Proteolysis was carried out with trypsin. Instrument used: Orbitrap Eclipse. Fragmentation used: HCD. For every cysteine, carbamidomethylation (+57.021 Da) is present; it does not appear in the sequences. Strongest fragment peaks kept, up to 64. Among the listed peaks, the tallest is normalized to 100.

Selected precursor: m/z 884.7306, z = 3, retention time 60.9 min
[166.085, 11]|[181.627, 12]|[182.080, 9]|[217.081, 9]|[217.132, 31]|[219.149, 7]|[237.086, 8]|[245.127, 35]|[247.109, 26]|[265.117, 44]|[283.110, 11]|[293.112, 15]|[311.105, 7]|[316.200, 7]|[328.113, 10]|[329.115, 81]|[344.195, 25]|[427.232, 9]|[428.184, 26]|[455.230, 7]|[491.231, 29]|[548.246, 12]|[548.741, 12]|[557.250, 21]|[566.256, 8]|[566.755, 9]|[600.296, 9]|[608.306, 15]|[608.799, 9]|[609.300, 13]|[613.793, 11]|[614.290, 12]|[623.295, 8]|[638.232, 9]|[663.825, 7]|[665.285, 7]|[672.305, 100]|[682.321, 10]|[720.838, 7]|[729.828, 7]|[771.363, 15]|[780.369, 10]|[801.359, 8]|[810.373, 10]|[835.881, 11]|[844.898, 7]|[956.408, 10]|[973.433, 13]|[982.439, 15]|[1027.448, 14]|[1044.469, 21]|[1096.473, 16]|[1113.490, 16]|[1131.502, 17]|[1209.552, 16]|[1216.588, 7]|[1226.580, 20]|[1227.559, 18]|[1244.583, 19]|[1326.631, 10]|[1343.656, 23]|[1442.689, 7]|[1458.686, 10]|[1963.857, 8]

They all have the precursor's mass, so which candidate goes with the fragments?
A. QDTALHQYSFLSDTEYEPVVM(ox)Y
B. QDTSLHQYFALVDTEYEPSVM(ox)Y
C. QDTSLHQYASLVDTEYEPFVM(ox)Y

Best fit: C

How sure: very strong, 99%
Peak annotations: 672.305 is y5 | 329.115 is y2 | 265.117 is y2-CH4SO | 245.127 is internal-PF | 217.132 is internal-PF-CO | 491.231 is internal-PFVM(ox) | 247.109 is internal-VM(ox) | 428.184 is y3 | 344.195 is internal-PFV | 1343.656 is b12 | 557.250 is b10-H2O++ | 1044.469 is b9 | 1226.580 is b11-H2O | 1244.583 is b11 | 1227.559 is b11-NH3 | 1131.502 is b10 | 1113.490 is b10-H2O | 608.306 is y5-CH4SO | 293.112 is internal-EY | 982.439 is b17-NH3++ | 771.363 is b14-H2O++ | 1027.448 is b9-NH3 | 973.433 is b8 | 614.290 is b11-NH3++ | 613.793 is b11-H2O++ | 835.881 is b15-H2O++ | 780.369 is b14++ | 810.373 is b7 | 328.113 is b3-NH3 | 1458.686 is b13 | 956.408 is b8-NH3 | 1326.631 is b12-NH3 | 682.321 is b6 | 217.081 is internal-DT | 182.080 is y1 | 566.755 is b10++ isotope | 1963.857 is b17-NH3 | 566.256 is b10++ | 720.838 is b13-H2O++ | 844.898 is b15++ | 663.825 is b12-NH3++ | 311.105 is y2-H2O | 1216.588 is a11 | 665.285 is b6-NH3